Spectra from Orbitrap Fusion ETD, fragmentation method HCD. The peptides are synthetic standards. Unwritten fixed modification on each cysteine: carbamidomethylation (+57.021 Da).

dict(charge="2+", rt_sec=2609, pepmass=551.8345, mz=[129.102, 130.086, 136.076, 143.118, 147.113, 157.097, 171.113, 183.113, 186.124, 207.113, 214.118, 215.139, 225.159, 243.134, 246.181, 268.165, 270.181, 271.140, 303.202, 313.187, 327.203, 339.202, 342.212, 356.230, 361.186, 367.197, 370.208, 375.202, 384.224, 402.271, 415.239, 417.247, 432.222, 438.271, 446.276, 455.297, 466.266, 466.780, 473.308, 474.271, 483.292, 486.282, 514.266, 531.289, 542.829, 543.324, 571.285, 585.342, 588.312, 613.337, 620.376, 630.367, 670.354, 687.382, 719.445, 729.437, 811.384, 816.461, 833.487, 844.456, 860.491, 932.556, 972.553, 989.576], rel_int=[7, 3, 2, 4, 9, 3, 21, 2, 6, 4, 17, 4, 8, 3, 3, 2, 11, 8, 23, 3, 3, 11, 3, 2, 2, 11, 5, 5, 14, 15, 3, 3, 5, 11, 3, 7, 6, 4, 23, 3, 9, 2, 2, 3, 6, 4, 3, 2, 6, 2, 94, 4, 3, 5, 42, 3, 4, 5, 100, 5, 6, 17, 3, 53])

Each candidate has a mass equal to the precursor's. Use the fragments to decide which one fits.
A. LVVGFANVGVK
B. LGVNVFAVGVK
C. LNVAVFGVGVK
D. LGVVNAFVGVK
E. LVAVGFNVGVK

B.

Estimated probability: 99%
Interpreted peaks: [(147.11, "y_1"), (246.18, "y_2"), (303.20, "y_3"), (402.27, "y_4"), (473.31, "y_5"), (620.38, "y_6"), (719.45, "y_7"), (833.49, "y_8"), (417.25, "y_8²⁺"), (932.56, "y_9"), (466.78, "y_9²⁺"), (989.58, "y_10"), (171.11, "b_2"), (270.18, "b_3"), (384.22, "b_4"), (483.29, "b_5"), (630.37, "b_6"), (129.10, "y_1-H2O"), (130.09, "y_1-NH3"), (816.46, "y_8-NH3"), (972.55, "y_10-NH3"), (367.20, "b_4-NH3"), (466.27, "b_5-NH3"), (613.34, "b_6-NH3"), (143.12, "a_2"), (356.23, "a_4"), (455.30, "a_5"), (542.83, "parent-H2O²⁺"), (543.32, "parent-NH3²⁺"), (157.10, "int GV"), (186.12, "int VN-CO"), (214.12, "int VN"), (271.14, "int GVN"), (313.19, "int VNV"), (327.20, "int AVGV"), (361.19, "int NVF"), (370.21, "int GVNV"), (375.20, "int FAVG"), (432.22, "int NVFA")]